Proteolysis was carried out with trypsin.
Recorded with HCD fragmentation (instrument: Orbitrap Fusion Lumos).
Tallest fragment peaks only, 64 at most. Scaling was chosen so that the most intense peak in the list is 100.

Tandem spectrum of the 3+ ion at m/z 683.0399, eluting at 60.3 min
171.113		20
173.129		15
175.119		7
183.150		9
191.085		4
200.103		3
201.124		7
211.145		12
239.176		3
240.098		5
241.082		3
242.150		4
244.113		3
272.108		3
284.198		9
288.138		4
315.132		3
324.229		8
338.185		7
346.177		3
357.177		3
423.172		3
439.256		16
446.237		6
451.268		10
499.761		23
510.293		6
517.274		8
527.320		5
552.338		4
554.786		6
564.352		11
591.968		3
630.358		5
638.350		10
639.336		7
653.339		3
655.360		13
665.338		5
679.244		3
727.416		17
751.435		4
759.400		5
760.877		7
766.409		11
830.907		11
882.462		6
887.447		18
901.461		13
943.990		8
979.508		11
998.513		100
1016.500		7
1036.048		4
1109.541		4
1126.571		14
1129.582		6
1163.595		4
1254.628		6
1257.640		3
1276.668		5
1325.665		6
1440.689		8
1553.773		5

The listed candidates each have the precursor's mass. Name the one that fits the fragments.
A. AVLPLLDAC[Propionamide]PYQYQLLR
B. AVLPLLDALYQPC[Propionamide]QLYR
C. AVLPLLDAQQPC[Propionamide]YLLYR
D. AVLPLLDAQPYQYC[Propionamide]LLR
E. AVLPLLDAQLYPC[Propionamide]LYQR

Option C.

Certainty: good, 90%
Fragment assignments:
m/z 171.113: b2
m/z 175.119: y1
m/z 183.150: internal LP-CO
m/z 200.103: internal AQ
m/z 211.145: internal LP
m/z 244.113: internal PC[Propionamide]-CO
m/z 272.108: internal PC[Propionamide]
m/z 284.198: b3
m/z 315.132: internal DAQ
m/z 324.229: internal LPL
m/z 338.185: y2
m/z 439.256: internal PLLD
m/z 451.268: y3
m/z 499.761: y7++
m/z 510.293: internal PLLDA
m/z 564.352: y4
m/z 638.350: internal PLLDAQ
m/z 727.416: y5
m/z 882.462: y14++
m/z 901.461: y6
m/z 998.513: y7
m/z 1109.541: y8-NH3
m/z 1126.571: y8
m/z 1254.628: y9
m/z 1325.665: y10
m/z 1440.689: y11
m/z 1553.773: y12